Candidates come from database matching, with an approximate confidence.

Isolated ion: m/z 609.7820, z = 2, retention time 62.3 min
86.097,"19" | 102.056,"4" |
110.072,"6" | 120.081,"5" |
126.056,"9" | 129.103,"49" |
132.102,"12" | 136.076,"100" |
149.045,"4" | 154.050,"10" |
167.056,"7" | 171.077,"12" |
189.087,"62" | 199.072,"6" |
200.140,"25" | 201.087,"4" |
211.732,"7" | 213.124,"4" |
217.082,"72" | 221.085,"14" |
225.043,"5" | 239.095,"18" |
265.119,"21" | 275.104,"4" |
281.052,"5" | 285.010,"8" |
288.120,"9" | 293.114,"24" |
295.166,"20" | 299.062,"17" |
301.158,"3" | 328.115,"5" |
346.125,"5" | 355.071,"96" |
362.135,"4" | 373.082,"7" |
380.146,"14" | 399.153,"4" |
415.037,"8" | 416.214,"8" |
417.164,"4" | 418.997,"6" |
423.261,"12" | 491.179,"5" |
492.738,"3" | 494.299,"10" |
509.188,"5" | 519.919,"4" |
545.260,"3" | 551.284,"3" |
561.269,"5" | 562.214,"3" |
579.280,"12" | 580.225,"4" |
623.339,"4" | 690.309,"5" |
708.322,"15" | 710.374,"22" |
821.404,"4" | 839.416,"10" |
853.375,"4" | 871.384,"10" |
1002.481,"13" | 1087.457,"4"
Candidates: {"SEYESEAKYL": "secure, 99%"}
Precursor mass error: +3.5 ppm | Matched intensity: 58% | Source protein: HAUS augmin-like complex subunit 1 (HAUS1, Q96CS2) | Position in protein: 63-72 | Species: Homo sapiens | Observed mass: 1217.549 Da
Assigned peaks:
86.097,"19" = immonium L/I | 102.056,"4" = immonium E |
110.072,"6" = ? | 120.081,"5" = ? |
126.056,"9" = ? | 129.103,"49" = ? |
132.102,"12" = y1 | 136.076,"100" = immonium Y |
149.045,"4" = ? | 154.050,"10" = ? |
167.056,"7" = ? | 171.077,"12" = ? |
189.087,"62" = a2 | 199.072,"6" = b2-H2O |
200.140,"25" = int(AK) | 201.087,"4" = int(EA) |
211.732,"7" = ? | 213.124,"4" = ? |
217.082,"72" = b2 | 221.085,"14" = ? |
225.043,"5" = ? | 239.095,"18" = ? |
265.119,"21" = int(EY-CO) | 275.104,"4" = int(EY-H2O) |
281.052,"5" = ? | 285.010,"8" = ? |
288.120,"9" = int(SEA) | 293.114,"24" = int(EY) |
295.166,"20" = y2 | 299.062,"17" = ? |
301.158,"3" = ? | 328.115,"5" = int(ESE-H2O) |
346.125,"5" = int(ESE) | 355.071,"96" = ? |
362.135,"4" = b3-H2O | 373.082,"7" = ? |
380.146,"14" = b3 | 399.153,"4" = ? |
415.037,"8" = ? | 416.214,"8" = int(SEAK) |
417.164,"4" = int(ESEA) | 418.997,"6" = ? |
423.261,"12" = y3 | 491.179,"5" = b4-H2O |
492.738,"3" = y8-H2O^2+ | 494.299,"10" = y4 |
509.188,"5" = b4 | 519.919,"4" = ? |
545.260,"3" = ? | 551.284,"3" = ? |
561.269,"5" = ? | 562.214,"3" = ? |
579.280,"12" = ? | 580.225,"4" = ? |
623.339,"4" = y5 | 690.309,"5" = ? |
708.322,"15" = ? | 710.374,"22" = y6 |
821.404,"4" = y7-H2O | 839.416,"10" = y7 |
853.375,"4" = ? | 871.384,"10" = ? |
1002.481,"13" = y8 | 1087.457,"4" = b9

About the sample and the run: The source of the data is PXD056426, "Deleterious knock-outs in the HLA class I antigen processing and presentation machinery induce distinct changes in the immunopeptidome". Origin (species): Homo sapiens. The study examines how knocking out single genes of the HLA class I antigen processing and presentation machinery (B2M, TAP1, TAP2, TAPBP, IRF2, PDIA3, ERAP1, GANAB, SPPL3, CANX, CALR) in isogenic HAP1 cells changes the presented immunopeptidome compared with wild type cells. Three biological replicates per clone were immunoprecipitated for HLA-I peptides and measured by DDA and DIA, alongside shotgun proteomics. The sample: strain: HAP1; material: cultured cells; extract: HLA class I immunopeptides (W6/32 immunoprecipitation). No digest: the peptides were measured without adding a protease. Instrument and fragmentation method: Q Exactive HF, HCD.